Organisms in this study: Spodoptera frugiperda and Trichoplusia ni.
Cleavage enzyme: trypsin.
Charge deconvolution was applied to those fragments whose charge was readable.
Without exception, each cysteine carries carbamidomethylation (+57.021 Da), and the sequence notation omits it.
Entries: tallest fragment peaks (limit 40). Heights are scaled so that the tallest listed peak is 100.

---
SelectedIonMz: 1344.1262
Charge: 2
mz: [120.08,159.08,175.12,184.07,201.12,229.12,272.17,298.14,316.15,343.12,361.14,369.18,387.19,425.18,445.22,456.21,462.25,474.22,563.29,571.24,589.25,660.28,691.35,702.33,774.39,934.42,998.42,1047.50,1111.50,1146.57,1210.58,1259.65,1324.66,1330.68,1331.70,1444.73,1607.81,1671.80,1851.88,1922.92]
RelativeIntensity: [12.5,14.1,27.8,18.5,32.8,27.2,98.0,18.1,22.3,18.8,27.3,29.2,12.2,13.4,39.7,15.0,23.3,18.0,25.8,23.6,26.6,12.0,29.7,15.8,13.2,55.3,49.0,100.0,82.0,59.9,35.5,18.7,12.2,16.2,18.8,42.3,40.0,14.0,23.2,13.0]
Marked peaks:
| m/z | ion |
|---|---|
| 175.12 | y1 +R |
| 272.17 | y2 +P |
| 462.25 | y3 +W(kyn) |
| 563.29 | y4 +T |
| 691.35 | y6 +GA |
| 998.42 | y8 +CM(ox) |
| 1111.50 | y9 +L |
| 1210.58 | y10 +V |
| 1671.80 | y14 |
| 229.12 | b2 +DI |
| 316.15 | b3 +S |
| 387.19 | b4 +A |
| 474.22 | b5 +S |
| 589.25 | b6 +D |
| 702.33 | b7 +L |
| 445.22 | y3-17 |
| 774.39 | y7-64 |
| 934.42 | y8-64 |
| 1047.50 | y9-64 |
| 1146.57 | y10-64 |
| 1259.65 | y11-64 |
| 1444.73 | y13-64 |
| 1607.81 | y14-64 |
| 298.14 | b3-18 |
| 369.18 | b4-18 |
| 456.21 | b5-18 |
| 571.24 | b6-18 |
| 201.12 | a2 |
| 159.08 | internal SA |
| 361.14 | internal SASD |
Best match: DISASDLANEYNALVLCM(ox)GATW(kyn)PR [0.90]
Modified residues: oxidation on M18 and oxidation to kynurenine on W22
Error: +0.4 ppm
Matched intensity: 87%
Cleavages seen: 15 of 23